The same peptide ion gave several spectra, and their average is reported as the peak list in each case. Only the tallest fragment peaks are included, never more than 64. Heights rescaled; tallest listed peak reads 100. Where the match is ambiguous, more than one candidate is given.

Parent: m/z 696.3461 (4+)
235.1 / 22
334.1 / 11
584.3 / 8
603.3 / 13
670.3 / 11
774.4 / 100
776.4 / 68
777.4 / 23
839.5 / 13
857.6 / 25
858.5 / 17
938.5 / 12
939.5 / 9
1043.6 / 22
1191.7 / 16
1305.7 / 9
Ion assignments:
y6 774.4
y9 1043.6
y11 1305.7
Matches:
#1 TLEWATSSPPPFYN[+0.9840]FAVVPHVHER | 60%

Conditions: Sample organism: Escherichia coli. Fragmentation mode: HCD. MS2 resolution: low (0.5 m/z tolerance).